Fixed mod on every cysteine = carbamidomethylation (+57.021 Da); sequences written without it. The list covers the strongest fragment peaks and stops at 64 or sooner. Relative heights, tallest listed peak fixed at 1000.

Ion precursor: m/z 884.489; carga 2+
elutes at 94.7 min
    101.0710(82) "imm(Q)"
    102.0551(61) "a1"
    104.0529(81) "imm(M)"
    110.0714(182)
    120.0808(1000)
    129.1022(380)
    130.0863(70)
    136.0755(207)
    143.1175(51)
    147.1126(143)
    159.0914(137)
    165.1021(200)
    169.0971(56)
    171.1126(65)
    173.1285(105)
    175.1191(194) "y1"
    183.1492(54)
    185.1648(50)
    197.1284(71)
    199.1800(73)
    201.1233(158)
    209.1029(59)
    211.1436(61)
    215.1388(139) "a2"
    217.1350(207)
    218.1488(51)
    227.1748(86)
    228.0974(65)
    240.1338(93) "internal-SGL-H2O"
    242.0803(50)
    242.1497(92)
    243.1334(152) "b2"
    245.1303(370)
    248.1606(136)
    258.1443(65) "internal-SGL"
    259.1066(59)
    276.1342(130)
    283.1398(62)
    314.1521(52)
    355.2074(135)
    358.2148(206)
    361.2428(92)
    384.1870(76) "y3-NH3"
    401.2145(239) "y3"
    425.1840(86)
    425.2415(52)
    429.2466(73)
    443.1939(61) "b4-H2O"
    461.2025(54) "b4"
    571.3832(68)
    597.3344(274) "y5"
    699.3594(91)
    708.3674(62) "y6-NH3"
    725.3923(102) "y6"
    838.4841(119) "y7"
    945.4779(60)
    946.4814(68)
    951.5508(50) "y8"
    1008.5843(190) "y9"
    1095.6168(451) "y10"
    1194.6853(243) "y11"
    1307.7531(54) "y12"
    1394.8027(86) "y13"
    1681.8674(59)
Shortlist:
1) ELMSLVSGLLQPVPER	0.99
Calculated mass: 1766.9601 Da; Bonds covered: 12 of 15

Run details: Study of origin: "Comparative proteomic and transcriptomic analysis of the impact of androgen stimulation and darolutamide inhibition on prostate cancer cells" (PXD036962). The sample comes from Homo sapiens. Recorded for this sample: strain: VCaP; material: prostate cancer cell line. The digesting enzyme was trypsin. Measured on Q Exactive Plus (HCD).